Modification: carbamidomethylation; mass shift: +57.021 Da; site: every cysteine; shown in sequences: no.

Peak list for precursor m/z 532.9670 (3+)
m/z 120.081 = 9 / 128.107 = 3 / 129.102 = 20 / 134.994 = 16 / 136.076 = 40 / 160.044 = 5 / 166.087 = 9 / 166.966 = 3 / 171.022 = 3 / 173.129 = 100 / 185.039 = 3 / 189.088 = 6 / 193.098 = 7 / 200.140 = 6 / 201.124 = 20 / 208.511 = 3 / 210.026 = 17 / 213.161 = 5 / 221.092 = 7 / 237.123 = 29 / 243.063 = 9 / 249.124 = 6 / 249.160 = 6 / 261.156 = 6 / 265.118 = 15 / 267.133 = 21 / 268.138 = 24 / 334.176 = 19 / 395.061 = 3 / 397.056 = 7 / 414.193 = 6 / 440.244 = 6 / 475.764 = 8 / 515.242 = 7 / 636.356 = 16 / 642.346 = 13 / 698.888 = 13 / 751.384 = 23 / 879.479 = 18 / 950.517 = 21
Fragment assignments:
636.356	y5
751.384	y6
879.479	y7
440.244	y7^2+
950.517	y8
475.764	y8^2+
642.346	y11^2+
698.888	y12^2+
201.124	b2
173.129	a2
193.098	internal GY-CO
200.140	internal AK
221.092	internal GY
334.176	internal LGY
136.076	imm(Y)
Plausible peptides:
  SILGYLAKDKVD(-h2o)HR (35%)
  none of these (65%)
Observed mass: 1595.879 Da

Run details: The sample was digested using trypsin. Instrument used: Q Exactive HF. Fragmentation used: HCD.